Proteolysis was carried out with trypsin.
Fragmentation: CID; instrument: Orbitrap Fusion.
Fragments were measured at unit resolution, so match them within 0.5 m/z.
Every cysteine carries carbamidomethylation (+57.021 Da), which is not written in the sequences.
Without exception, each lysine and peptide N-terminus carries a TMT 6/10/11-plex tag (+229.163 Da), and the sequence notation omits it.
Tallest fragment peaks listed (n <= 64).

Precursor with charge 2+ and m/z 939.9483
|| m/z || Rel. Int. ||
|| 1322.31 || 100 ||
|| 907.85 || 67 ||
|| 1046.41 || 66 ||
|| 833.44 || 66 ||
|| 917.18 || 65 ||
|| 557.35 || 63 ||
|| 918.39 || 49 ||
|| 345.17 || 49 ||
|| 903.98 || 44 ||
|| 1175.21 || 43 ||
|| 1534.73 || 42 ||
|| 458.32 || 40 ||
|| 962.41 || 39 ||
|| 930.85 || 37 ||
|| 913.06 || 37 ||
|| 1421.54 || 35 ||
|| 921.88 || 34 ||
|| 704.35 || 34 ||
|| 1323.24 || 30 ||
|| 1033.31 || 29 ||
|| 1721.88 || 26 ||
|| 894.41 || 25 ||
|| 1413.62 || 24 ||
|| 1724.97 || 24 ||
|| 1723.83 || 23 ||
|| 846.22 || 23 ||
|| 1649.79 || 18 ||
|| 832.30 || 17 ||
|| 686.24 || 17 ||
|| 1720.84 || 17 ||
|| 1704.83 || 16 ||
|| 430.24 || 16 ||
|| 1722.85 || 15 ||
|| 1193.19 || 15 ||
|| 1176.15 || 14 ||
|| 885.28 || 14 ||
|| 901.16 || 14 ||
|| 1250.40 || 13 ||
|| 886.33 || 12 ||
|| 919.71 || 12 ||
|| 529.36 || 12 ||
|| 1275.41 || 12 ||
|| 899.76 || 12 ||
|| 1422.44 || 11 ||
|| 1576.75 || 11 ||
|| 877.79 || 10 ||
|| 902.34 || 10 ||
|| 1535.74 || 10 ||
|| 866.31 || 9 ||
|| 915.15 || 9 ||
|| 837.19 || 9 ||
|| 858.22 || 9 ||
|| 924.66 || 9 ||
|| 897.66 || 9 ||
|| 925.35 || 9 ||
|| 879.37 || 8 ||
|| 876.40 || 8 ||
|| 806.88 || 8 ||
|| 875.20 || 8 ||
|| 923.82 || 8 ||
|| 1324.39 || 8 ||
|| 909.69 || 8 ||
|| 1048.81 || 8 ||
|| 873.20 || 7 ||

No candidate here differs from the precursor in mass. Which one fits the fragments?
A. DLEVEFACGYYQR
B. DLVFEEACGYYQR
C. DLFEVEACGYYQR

Candidate B. Per candidate, the matched b and y ions number 14 for A, 20 for B and 16 for C.

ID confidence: 0.99
Identified fragments: b1 (345.17), a2 (430.24), b2 (458.32), a3 (529.36), b3 (557.35), y5 (686.24), b4 (704.35), b5 (833.44), y6 (846.22), y7 (917.18), p-H2O(2+) (930.85), b6 (962.41), y8 (1046.41), b9 (1250.40), y10 (1322.31), y10 isotope (1323.24), b10 (1413.62), y11 (1421.54), y11 isotope (1422.44), y12 (1534.73), y12 isotope (1535.74), b11 (1576.75), b12 (1704.83)